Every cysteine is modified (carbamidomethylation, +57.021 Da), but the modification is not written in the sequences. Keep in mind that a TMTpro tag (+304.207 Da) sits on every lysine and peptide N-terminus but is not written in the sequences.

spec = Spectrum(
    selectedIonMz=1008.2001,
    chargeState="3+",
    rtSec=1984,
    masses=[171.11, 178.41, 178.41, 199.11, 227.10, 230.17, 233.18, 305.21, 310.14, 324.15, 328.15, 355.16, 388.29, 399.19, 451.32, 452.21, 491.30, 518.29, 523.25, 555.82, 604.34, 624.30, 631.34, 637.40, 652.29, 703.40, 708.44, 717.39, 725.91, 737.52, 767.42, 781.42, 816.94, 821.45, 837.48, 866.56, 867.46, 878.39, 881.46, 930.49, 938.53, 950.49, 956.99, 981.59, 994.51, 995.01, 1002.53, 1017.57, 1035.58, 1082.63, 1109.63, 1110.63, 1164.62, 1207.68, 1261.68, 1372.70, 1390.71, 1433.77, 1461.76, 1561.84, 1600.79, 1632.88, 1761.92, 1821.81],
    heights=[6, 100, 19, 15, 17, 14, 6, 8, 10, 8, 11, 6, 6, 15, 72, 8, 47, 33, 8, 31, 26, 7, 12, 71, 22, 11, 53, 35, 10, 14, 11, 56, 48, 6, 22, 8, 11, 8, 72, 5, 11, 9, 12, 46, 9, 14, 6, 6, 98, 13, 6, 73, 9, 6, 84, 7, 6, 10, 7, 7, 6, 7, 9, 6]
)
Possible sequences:
* KEDEPPEQAEPEPTEAWK	99%
Modifications: only the fixed ones
Chemical formula: C116[13C]21H211N25[15N]6O44
Calculated mass: 3021.5753 Da
Matched intensity: 83%
Observed mass: 3021.578 Da
Order taken from the database: P6-E7
Peak annotations: y6 at 1035.58; y8 at 1261.68; b4 at 1110.63; b10++ at 881.46; y1 at 451.32; y2 at 637.40; b8++ at 781.42; y3 at 708.44; b9++ at 816.94; b3++ at 491.30; b3 at 981.59; b7++ at 717.39; y6++ at 518.29; b4++ at 555.82; b5++ at 604.34; y4 at 837.48; int(PPEQAE) at 652.29; int(EP) at 227.10; int(PT) at 199.11; int(PTEA) at 399.19; b12++ M+1 at 995.01; b1 at 737.52; a4 at 1082.63; y14++ at 956.99; y8++ at 631.34; int(EPT) at 328.15; y5 at 938.53; b7 at 1433.77; int(EPT-H2O) at 310.14; y7 at 1164.62; b10 at 1761.92; b12++ at 994.51; whole tag at 305.21; int(EPP) at 324.15; b2 at 866.56; int(PPEQA) at 523.25; int(PPEQ) at 452.21; y9-H2O at 1372.70; b8 at 1561.84; b9 at 1632.88; y10 at 1461.76; b5 at 1207.68; int(PEQ) at 355.16; y9 at 1390.71; int(PT-CO) at 171.11; y6-H2O at 1017.57; precursor-NH3+++ at 1002.53

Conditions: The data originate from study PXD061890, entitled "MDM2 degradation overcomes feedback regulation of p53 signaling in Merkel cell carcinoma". Organism: Homo sapiens. The study tests whether degrading MDM2 (KTX-049, KT-253) activates p53 more potently than inhibiting it (DS-3032) in Merkel cell carcinoma. In this dataset, virus-positive MCC cell lines MKL-1 and WaGa were treated in triplicate with DMSO, KTX-049 or DS-3032 for 1 or 24 h. Their proteomes were profiled by TMT multiplexing, with each run being one fraction of a cell-line plex. The sample was digested using trypsin. Run on Orbitrap Fusion Lumos, fragmented with HCD.